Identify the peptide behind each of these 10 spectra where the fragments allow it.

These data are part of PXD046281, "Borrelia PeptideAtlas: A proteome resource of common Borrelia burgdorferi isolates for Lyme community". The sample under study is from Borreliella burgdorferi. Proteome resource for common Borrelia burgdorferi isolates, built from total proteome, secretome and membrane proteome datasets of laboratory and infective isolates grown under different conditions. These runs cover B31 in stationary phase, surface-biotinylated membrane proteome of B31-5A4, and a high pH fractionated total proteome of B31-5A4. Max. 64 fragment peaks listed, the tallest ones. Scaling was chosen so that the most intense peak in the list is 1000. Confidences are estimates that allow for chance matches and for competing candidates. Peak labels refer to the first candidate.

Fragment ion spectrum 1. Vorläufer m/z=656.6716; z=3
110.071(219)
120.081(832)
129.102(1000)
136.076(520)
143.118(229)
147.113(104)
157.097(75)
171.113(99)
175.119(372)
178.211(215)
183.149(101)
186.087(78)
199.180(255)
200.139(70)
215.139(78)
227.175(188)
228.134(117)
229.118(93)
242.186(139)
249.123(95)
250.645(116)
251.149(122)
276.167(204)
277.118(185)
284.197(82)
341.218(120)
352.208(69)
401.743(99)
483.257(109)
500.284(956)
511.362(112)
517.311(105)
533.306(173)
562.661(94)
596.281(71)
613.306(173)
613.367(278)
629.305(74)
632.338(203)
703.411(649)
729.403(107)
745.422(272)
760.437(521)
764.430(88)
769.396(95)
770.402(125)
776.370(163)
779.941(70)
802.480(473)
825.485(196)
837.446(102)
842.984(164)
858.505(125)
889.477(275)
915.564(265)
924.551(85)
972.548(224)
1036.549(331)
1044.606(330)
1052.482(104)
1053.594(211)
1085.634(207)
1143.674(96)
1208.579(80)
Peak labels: [(120.081, "immonium F"), (136.076, "immonium Y"), (175.119, "y1"), (250.645, "y4 2+"), (251.149, "y4 2+ 13C"), (284.197, "b2"), (483.257, "y4-NH3"), (500.284, "y4"), (613.367, "y5"), (760.437, "y6"), (889.477, "y7"), (1036.549, "y8")]
Shortlist: {"[Acetyl]-IKNANQGYFEFLPIDR at M+1": "45%", "[Acetyl]-IKNAN[Deamidated]QGYFEFLPIDR": "20%", "[Acetyl]-IKN[Deamidated]ANQGYFEFLPIDR": "15%", "another sequence or form": "20%"}
Observed mass: 1966.993 Da (M+1 peak)

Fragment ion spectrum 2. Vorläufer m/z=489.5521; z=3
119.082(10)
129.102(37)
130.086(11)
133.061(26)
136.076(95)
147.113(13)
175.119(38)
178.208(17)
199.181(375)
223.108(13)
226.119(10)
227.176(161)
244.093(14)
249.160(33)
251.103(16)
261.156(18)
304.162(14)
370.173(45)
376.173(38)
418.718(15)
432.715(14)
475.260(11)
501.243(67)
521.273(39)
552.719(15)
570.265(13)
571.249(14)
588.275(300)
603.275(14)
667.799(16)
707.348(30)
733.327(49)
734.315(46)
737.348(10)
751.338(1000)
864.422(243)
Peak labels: none made
Shortlist: no reliable match
Observed mass: 1465.634 Da

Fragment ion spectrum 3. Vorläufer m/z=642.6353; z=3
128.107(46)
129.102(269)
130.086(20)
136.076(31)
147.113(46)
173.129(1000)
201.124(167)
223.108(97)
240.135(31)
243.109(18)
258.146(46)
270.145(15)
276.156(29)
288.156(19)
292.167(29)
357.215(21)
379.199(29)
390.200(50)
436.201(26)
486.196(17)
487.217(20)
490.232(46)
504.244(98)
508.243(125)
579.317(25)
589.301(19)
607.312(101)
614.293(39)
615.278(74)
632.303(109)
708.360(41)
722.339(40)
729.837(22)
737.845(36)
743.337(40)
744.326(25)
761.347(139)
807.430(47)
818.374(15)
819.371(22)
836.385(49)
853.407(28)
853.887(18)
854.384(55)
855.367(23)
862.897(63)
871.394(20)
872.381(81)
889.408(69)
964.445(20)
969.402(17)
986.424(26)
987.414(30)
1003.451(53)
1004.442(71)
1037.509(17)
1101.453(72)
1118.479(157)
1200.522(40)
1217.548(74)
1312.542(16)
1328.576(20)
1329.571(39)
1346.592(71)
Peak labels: none made
Shortlist: no reliable match
Observed mass: 1924.884 Da

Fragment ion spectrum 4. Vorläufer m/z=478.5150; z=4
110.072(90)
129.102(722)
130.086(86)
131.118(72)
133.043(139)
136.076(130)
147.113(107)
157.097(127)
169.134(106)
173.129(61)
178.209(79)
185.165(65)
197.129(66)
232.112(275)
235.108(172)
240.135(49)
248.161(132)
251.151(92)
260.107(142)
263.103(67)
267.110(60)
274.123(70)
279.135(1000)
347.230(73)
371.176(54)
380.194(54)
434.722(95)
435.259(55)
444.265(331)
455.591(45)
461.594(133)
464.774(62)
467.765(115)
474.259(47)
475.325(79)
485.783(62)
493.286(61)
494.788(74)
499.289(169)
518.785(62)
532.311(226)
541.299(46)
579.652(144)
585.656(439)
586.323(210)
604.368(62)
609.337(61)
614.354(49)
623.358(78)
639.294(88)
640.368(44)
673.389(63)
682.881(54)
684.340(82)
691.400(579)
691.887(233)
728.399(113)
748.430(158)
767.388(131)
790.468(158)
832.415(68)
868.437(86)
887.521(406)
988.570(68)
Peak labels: [(110.072, "immonium H"), (129.102, "y1-H2O"), (130.086, "y1-NH3"), (133.043, "immonium C(cam)"), (147.113, "y1"), (169.134, "internal-PV-CO"), (197.129, "internal-PV"), (232.112, "internal-C[Carbamidomethyl]V-CO"), (248.161, "y2"), (251.151, "internal-LH"), (260.107, "internal-C[Carbamidomethyl]V"), (267.110, "internal-HE"), (347.230, "y3"), (380.194, "internal-LHE"), (435.259, "y8-H2O 2+"), (444.265, "y8 2+"), (461.594, "y12 3+"), (475.325, "y4"), (485.783, "y9-H2O 2+"), (494.788, "y9 2+"), (499.289, "y13 3+"), (532.311, "y14 3+"), (541.299, "internal-PVSEK"), (585.656, "y15 3+"), (604.368, "y5"), (614.354, "y11-H2O 2+"), (623.358, "y11 2+"), (640.368, "internal-PVSEKV"), (673.389, "y6-H2O"), (682.881, "y12-H2O 2+"), (691.400, "y6"), (691.887, "y12 2+"), (748.430, "y13 2+"), (790.468, "y7"), (887.521, "y8"), (988.570, "y9")]
Shortlist: {"[Acetyl]-LC[Carbamidomethyl]VLHEKTPVSEKVTK at M+1": "99%"}
Observed mass: 1910.031 Da (M+1 peak) | Stretches of unproven order: E6-K7

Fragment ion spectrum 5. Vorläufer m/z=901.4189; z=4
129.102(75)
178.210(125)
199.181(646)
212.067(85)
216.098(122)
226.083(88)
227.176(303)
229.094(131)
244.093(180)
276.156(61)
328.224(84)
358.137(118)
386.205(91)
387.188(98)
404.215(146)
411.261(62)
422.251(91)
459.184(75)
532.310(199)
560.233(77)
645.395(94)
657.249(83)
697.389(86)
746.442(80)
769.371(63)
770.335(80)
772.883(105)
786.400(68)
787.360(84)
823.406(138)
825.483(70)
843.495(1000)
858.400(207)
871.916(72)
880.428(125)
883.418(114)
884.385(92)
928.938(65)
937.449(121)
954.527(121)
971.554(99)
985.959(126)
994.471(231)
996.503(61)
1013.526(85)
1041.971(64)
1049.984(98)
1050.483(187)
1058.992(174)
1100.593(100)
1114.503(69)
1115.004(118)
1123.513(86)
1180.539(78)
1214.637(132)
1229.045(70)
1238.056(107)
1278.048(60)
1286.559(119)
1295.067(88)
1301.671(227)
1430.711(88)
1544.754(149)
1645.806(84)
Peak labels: [(129.102, "y1-H2O"), (199.181, "a2"), (216.098, "internal-TN"), (226.083, "internal-NE-H2O"), (227.176, "b2"), (229.094, "internal-NN"), (244.093, "internal-NE"), (276.156, "y2"), (328.224, "b3"), (358.137, "internal-NNE"), (386.205, "y3-H2O"), (387.188, "y3-NH3"), (404.215, "y3"), (411.261, "b4-H2O"), (422.251, "y7 2+"), (459.184, "internal-TNNE"), (532.310, "y4"), (645.395, "y5"), (697.389, "internal-PTLKQE"), (746.442, "y6"), (769.371, "b7-NH3"), (772.883, "y13 2+"), (786.400, "b7"), (787.360, "y20 3+"), (823.406, "y14 2+"), (825.483, "y7-H2O"), (843.495, "y7"), (871.916, "y15-NH3 2+"), (880.428, "y15 2+"), (883.418, "b8-NH3"), (928.938, "y16-NH3 2+"), (937.449, "y16 2+"), (954.527, "y8-NH3"), (971.554, "y8"), (985.959, "y17-NH3 2+"), (994.471, "y17 2+"), (996.503, "b9-NH3"), (1013.526, "b9"), (1049.984, "y18-H2O 2+"), (1050.483, "y18-NH3 2+"), (1058.992, "y18 2+"), (1100.593, "y9"), (1114.503, "y19-H2O 2+"), (1115.004, "y19-NH3 2+"), (1123.513, "y19 2+"), (1180.539, "y20 2+"), (1214.637, "y10"), (1229.045, "y21-NH3 2+"), (1286.559, "y22-NH3 2+"), (1295.067, "y22 2+"), (1301.671, "y11"), (1430.711, "y12"), (1544.754, "y13"), (1645.806, "y14")]
Shortlist: {"IITTNNENIDNNEENNNTNESNEQPTLKQEK at M+1": "85%", "another sequence or form": "15%"}
Observed mass: 3601.646 Da (M+1 peak) | Stretches of unproven order: T4-E7, N8-I9, D10-N11, E30-K31

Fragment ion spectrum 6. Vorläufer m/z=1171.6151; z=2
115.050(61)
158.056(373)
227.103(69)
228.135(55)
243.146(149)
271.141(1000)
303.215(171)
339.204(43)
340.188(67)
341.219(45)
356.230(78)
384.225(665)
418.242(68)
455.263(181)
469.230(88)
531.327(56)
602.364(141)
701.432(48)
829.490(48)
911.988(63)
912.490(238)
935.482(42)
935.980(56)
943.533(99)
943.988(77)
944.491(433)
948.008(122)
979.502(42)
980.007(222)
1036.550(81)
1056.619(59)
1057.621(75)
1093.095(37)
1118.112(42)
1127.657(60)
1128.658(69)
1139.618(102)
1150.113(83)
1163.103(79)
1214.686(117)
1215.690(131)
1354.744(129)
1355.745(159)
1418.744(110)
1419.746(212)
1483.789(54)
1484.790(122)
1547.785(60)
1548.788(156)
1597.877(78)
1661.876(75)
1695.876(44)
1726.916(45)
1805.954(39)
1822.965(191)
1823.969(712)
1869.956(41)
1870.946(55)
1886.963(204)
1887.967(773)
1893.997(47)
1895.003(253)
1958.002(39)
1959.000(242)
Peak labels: [(227.103, "internal-PE"), (228.135, "internal-QV"), (243.146, "a2"), (271.141, "b2"), (303.215, "y2"), (340.188, "internal-PEL"), (356.230, "a3"), (384.225, "b3"), (418.242, "y3"), (455.263, "b4"), (469.230, "internal-PELE"), (531.327, "y4"), (602.364, "y5"), (701.432, "y6"), (829.490, "y7"), (935.482, "y17-H2O 2+"), (935.980, "y17-NH3 2+"), (944.491, "y8"), (948.008, "y18-CH4SO 2+"), (980.007, "y18 2+"), (1036.550, "y19 2+"), (1057.621, "y9"), (1093.095, "y20 2+"), (1128.658, "y10"), (1139.618, "prec-CH4SO 2+"), (1163.103, "prec-NH3 2+"), (1215.690, "y11"), (1355.745, "y13-CH4SO"), (1419.746, "y13"), (1484.790, "y14-CH4SO"), (1548.788, "y14"), (1597.877, "y15-CH4SO"), (1661.876, "y15"), (1726.916, "y16-CH4SO"), (1823.969, "y17-CH4SO"), (1869.956, "y17-H2O"), (1870.946, "y17-NH3"), (1887.967, "y17"), (1895.003, "y18-CH4SO"), (1959.000, "y18")]
Shortlist: {"[Acetyl]-N[Deamidated]IIAPELEGM[Oxidation]SALN[Deamidated]QVAIDRK": "90%"}
Observed mass: 2341.216 Da | Stretches of unproven order: P5-E6, G9-M10, R20-K21

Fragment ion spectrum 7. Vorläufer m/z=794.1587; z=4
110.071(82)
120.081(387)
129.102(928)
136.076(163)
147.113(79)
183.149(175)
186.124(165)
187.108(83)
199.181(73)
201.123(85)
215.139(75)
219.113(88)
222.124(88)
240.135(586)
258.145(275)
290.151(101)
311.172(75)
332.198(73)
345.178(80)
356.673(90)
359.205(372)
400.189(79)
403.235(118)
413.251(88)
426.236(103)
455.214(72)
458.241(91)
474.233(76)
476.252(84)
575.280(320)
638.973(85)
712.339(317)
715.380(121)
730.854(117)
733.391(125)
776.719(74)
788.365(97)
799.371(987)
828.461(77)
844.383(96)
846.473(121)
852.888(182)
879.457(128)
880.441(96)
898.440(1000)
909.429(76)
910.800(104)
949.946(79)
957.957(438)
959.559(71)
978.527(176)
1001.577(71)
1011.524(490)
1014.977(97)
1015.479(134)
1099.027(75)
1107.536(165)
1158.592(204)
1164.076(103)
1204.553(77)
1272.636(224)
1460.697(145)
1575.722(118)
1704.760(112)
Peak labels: [(110.071, "immonium H"), (120.081, "immonium F"), (186.124, "internal-GK"), (187.108, "internal-SV"), (219.113, "internal-AF"), (240.135, "b2-H2O"), (258.145, "b2"), (290.151, "internal-AFA"), (332.198, "internal-FAI"), (345.178, "b3"), (356.673, "y6 2+"), (359.205, "y3"), (400.189, "y7 2+"), (403.235, "internal-AFAI"), (413.251, "internal-IGKN"), (426.236, "b4-H2O"), (455.214, "internal-PIED"), (474.233, "y4"), (575.280, "y5"), (638.973, "y17 3+"), (712.339, "y6"), (715.380, "b7-H2O"), (730.854, "y13 2+"), (733.391, "b7"), (788.365, "y14 2+"), (799.371, "y7"), (828.461, "b8-H2O"), (846.473, "b8"), (852.888, "y15 2+"), (898.440, "y8"), (909.429, "y16 2+"), (957.957, "y17 2+"), (959.559, "b9"), (1011.524, "y9"), (1014.977, "y18 2+"), (1015.479, "y18 2+ 13C"), (1099.027, "y20-NH3 2+"), (1107.536, "y20 2+"), (1158.592, "y10"), (1164.076, "y21 2+"), (1272.636, "y11"), (1460.697, "y13"), (1575.722, "y14"), (1704.760, "y15")]
Shortlist: {"EKSVAFAIIGKNPIEDGMNFIVSHTDSPR at M+1": "90%"}
Observed mass: 3172.606 Da (M+1 peak) | Stretches of unproven order: E1-K2, V4-A7, G10-K11, G17-M18, S27-R29

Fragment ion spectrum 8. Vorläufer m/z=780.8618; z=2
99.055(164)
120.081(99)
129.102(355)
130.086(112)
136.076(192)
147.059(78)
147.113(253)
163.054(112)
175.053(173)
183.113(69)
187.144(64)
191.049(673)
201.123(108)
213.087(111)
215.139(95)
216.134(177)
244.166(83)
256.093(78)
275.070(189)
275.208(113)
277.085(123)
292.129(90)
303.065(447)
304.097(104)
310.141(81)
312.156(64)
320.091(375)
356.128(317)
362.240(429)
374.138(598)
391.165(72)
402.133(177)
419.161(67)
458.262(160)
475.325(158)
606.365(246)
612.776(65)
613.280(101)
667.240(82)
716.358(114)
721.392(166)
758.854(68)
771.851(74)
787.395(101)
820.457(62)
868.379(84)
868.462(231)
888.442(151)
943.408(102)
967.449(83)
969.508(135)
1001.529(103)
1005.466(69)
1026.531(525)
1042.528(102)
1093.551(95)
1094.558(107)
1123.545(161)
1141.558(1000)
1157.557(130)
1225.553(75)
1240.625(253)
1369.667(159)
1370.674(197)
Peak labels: [(120.081, "immonium F"), (129.102, "y1-H2O"), (130.086, "y1-NH3"), (147.113, "y1"), (275.208, "y2"), (362.240, "y3"), (475.325, "y4"), (606.365, "y5"), (721.392, "y6"), (868.462, "y7"), (969.508, "y8"), (1026.531, "y9"), (1123.545, "y10-H2O"), (1141.558, "y10"), (1240.625, "y11"), (1369.667, "y12"), (1370.674, "y12 13C")]
Shortlist: {"[Acetyl]-M[Oxidation]EVDGTFDMISKK at M+2": "99%"}
Observed mass: 1559.709 Da (M+2 peak) | Stretches of unproven order: none

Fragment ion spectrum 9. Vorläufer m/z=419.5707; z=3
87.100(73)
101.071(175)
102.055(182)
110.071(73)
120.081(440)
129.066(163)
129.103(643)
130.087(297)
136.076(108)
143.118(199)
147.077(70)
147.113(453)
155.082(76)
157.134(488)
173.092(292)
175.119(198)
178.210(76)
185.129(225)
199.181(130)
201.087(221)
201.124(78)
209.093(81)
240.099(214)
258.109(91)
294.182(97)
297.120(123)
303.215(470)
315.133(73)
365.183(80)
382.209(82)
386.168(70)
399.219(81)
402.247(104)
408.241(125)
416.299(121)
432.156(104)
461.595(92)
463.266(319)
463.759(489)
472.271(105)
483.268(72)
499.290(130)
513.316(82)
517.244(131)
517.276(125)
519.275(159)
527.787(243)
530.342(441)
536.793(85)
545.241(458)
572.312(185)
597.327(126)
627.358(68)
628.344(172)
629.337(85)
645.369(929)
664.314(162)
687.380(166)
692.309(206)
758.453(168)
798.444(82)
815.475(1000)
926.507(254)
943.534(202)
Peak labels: [(101.071, "immonium Q"), (102.055, "immonium E"), (129.103, "y1-H2O"), (130.087, "y1-NH3"), (147.113, "y1"), (157.134, "a2"), (173.092, "internal-AE-CO"), (185.129, "b2"), (201.087, "internal-AE"), (240.099, "internal-EQ-H2O"), (258.109, "internal-EQ"), (297.120, "internal-EQG-H2O"), (303.215, "y2"), (315.133, "internal-EQG"), (386.168, "internal-AEQG"), (408.241, "y7 2+"), (416.299, "y3"), (463.759, "y8-NH3 2+"), (472.271, "y8 2+"), (513.316, "y4-NH3"), (527.787, "y9-H2O 2+"), (530.342, "y4"), (536.793, "y9 2+"), (572.312, "y10 2+"), (628.344, "y5-NH3"), (629.337, "y5-NH3 13C"), (645.369, "y5"), (758.453, "y6"), (798.444, "y7-NH3"), (815.475, "y7"), (926.507, "y8-NH3"), (943.534, "y8")]
Shortlist: {"LAEQGIN[Deamidated]NLRK": "98%"}
Observed mass: 1255.690 Da | Stretches of unproven order: none

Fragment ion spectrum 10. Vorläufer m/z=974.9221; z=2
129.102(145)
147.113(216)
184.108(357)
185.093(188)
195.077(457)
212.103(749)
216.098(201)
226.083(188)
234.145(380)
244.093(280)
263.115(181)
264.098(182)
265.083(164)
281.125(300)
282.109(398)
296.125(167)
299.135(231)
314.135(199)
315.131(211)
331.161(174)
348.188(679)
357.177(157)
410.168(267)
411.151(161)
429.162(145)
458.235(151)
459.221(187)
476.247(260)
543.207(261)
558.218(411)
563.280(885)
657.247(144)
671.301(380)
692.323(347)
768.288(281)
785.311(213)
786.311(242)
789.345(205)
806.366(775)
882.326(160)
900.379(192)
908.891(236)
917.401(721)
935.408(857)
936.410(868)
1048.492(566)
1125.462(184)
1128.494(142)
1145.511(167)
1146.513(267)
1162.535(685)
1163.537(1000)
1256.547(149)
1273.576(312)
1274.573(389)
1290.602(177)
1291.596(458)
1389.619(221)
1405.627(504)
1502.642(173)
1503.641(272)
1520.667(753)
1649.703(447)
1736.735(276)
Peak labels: none made
Shortlist: unknown
Observed mass: 1947.830 Da